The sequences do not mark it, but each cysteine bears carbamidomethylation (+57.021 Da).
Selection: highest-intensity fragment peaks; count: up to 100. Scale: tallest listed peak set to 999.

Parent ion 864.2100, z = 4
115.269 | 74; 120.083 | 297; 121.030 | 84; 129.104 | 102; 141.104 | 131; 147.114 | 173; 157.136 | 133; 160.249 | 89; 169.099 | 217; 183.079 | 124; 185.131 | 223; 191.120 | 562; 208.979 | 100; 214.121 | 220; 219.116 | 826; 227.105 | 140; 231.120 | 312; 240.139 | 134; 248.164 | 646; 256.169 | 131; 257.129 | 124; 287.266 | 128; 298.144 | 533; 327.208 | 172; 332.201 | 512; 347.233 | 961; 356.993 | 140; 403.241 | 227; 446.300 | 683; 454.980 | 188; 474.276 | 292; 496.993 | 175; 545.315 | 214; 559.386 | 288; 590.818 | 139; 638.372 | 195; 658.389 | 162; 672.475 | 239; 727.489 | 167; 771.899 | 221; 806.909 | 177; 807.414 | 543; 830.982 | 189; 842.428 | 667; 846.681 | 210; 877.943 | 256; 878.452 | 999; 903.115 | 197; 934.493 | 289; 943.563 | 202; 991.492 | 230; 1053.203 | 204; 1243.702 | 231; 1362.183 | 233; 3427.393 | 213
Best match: RAPEALGDEDGVRAFLAAALAQGLCEVLLVVTK at M+1
Conf.: tentative, 40%
Also possible: RAPEALGDEDGVRAFLAAALAQ[+0.9840]GLCEVLLVVTK (doubtful, 20%)
The 1 Da shift has two readings: isotope or deamidation.
Identified fragments, assuming the first: 147.114 = y1, 248.164 = y2, 347.233 = y3, 446.300 = y4, 559.386 = y5, 672.475 = y6, 638.372 = b6, 129.104 = y1-H2O, 219.116 = b4-NH3 2+, 214.121 = internal AAA, 256.169 = internal LAA, 257.129 = internal AQG, 298.144 = internal APE, 327.208 = internal LAAA, 332.201 = internal AFL, 403.241 = internal AFLA, 120.083 = F immonium

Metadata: Biological source: Homo sapiens. Fragmentation by HCD.